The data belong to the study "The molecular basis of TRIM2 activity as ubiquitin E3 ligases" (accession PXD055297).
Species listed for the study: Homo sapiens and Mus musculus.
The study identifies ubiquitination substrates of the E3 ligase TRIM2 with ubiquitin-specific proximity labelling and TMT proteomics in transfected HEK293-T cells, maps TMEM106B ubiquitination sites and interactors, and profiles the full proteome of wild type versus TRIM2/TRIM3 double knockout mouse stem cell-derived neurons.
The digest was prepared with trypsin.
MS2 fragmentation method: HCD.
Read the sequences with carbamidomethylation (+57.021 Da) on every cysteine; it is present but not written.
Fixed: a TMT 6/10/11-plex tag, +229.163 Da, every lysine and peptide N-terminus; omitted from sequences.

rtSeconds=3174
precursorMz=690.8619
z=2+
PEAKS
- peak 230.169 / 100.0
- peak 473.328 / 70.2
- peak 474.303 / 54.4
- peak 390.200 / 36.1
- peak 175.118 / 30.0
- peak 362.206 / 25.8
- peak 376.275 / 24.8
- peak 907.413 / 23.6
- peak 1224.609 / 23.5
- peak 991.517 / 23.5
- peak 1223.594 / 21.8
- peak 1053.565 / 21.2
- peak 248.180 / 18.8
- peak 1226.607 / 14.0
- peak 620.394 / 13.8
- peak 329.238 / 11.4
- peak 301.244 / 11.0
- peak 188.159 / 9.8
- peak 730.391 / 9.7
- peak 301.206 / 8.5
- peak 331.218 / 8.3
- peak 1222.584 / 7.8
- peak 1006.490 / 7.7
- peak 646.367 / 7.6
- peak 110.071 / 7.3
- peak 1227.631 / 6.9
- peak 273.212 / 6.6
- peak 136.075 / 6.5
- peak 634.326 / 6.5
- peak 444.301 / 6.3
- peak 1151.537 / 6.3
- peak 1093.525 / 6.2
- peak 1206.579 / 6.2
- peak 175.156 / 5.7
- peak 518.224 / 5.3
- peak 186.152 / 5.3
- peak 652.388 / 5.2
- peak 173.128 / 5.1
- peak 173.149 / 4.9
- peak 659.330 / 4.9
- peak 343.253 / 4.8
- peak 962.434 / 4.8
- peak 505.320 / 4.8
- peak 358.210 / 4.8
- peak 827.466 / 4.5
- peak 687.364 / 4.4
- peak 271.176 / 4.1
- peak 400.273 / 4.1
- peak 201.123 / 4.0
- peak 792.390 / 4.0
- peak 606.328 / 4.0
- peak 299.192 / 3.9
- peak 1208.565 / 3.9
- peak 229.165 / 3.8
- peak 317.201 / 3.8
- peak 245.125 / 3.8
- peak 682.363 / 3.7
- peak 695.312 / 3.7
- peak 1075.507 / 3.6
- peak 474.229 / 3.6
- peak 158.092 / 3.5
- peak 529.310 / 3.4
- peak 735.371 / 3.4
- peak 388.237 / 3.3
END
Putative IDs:
1. CPFTGN[+0.9840]VSIR (prob. 0.99)
Modifications: deamidation on N6 | Mass error: +1.6 ppm | Share of listed intensity explained: 45% | Bond coverage: 8 of 9 | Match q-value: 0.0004 | Precursor neutral mass: 1379.709 Da
Fragment matches:
mz,ion
175.118,y1
474.303,y4
991.517,y9
390.200,b1
634.326,b3
735.371,b4
792.390,b5
907.413,b6
1006.490,b7
1093.525,b8
158.092,y1-17
271.176,y2-17
358.210,y3-17
1075.507,b8-18
362.206,a1
606.328,a3
518.224,int(PFTGN[+0.9840])
230.169,intact tag